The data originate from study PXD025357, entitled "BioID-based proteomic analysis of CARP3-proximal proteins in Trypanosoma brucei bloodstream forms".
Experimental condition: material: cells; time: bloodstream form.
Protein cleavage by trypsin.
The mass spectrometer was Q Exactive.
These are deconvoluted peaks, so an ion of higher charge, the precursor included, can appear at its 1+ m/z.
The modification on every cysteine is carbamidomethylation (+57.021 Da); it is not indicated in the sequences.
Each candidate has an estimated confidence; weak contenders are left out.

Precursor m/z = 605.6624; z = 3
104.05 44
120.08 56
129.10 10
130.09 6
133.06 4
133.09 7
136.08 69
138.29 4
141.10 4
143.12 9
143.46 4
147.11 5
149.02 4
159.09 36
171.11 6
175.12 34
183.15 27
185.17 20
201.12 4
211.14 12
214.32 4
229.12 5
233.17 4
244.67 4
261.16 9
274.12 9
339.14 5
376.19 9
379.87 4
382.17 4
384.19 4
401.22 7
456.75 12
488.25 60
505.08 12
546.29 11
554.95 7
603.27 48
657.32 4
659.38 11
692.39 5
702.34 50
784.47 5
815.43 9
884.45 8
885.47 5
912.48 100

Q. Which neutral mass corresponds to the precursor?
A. From (m/z − 1.00728) × 3 we get 1813.965 Da.

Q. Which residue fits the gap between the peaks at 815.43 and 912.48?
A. The step is 97.05; proline (P) has residue mass 97.05 and matches it.

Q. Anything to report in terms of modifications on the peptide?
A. Negative.

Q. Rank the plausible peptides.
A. VAFLDIIMPLVDSPER
Confidence: secure, 99%

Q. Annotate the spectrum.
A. 104.05 is immonium M, 120.08 is immonium F, 143.12 is a2+, 171.11 is b2+, 175.12 is y1+, 183.15 is PL-CO internal, 201.12 is LD-CO internal, 211.14 is PL internal, 229.12 is LD internal, 233.17 is FL-CO internal, 261.16 is FL internal, 376.19 is FLD internal, 384.19 is y3-NH3+, 401.22 is y3+, 456.75 is y8++, 488.25 is y4+, 546.29 is b5+, 603.27 is y5+, 659.38 is b6+, 702.34 is y6+, 815.43 is y7+, 912.48 is y8+

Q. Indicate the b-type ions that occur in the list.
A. b2, b5 and b6.